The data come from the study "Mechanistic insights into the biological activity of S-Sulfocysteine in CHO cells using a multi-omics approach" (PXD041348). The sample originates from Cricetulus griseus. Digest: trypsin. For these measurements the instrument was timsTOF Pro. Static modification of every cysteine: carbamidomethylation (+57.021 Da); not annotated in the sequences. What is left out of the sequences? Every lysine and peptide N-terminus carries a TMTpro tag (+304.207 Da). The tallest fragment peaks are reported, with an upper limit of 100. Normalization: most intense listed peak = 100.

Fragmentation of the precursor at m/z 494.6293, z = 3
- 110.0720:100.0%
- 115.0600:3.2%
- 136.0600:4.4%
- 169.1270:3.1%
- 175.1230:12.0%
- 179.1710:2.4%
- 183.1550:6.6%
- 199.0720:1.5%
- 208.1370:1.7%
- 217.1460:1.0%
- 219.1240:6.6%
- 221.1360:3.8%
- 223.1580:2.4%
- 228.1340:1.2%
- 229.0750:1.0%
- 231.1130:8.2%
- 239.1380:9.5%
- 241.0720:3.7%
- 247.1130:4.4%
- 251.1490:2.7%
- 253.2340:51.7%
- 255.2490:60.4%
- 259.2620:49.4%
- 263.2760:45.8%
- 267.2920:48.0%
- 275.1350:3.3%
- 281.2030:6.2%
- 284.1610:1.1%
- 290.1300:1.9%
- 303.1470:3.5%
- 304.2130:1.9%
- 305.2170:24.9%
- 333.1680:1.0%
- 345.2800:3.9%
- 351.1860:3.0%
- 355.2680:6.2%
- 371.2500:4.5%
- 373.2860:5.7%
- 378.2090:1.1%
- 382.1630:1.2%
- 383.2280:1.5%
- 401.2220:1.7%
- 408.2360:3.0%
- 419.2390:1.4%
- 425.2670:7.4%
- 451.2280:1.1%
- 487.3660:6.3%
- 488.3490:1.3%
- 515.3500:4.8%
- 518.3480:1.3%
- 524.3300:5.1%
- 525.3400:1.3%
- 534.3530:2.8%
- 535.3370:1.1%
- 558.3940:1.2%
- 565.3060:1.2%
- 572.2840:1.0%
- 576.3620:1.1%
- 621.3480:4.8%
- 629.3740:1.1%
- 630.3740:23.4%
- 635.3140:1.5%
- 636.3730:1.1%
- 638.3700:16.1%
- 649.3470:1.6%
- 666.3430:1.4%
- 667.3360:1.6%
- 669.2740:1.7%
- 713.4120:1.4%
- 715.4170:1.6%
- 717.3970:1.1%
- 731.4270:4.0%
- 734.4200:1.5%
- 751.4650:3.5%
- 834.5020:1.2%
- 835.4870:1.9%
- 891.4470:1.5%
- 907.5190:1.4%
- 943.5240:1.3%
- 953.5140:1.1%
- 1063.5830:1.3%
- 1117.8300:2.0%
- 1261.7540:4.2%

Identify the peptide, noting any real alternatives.
PLDTINVHLR
Estimated confidence: very strong
Close rivals: -

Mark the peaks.
H immonium (110.0720) | tag ion (305.2170) | y3-NH3 (408.2360) | y3 (425.2670) | a2 (487.3660) | b2 (515.3500) | y4 (524.3300) | y5-NH3 (621.3480) | b3 (630.3740) | y5 (638.3700) | b4-H2O (713.4120) | b4 (731.4270) | y6-NH3 (734.4200) | y6 (751.4650) | y7-H2O (834.5020) | y7-NH3 (835.4870) | y9-NH3 (1063.5830)

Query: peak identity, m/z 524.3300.
Peak m/z 524.3300 -> y4: the last 4 residues (VHLR), charge 1+.

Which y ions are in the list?
y3, y4, y5 and y6.

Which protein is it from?
Lysosomal alpha-glucosidase (A0A8C2QK49), residues 809 to 818 (shared; other genes: 1).